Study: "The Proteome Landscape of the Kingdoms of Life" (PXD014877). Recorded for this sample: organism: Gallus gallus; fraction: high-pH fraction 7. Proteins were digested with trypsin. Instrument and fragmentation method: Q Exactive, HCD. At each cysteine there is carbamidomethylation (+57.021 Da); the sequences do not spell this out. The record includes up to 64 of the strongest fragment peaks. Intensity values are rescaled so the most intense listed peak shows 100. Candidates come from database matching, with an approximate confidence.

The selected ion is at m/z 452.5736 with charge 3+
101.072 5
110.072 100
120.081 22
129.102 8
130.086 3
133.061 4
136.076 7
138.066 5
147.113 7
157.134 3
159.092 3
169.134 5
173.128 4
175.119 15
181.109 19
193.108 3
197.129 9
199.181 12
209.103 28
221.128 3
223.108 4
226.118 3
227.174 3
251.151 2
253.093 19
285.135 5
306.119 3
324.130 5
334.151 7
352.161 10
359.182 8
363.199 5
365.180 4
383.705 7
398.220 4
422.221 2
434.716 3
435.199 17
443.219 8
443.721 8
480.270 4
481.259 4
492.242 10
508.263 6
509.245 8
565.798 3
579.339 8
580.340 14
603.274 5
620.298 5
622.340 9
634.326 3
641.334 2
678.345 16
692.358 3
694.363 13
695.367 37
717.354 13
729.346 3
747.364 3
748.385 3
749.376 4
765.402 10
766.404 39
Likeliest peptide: QLFHLPQETSR
Reliability: very strong, 99%
Chemical formula: C60H94N18O18
Precursor error: -0.3 ppm
Peaks accounted for:
ion	m/z
a1	101.072
immonium H	110.072
immonium F	120.081
y1	175.119
y6^2	359.182
y3	363.199
LFH internal	398.220
y4	492.242
b4-H2O	508.263
y5-NH3	603.274
y5	620.298
b5-NH3	622.340
y6	717.354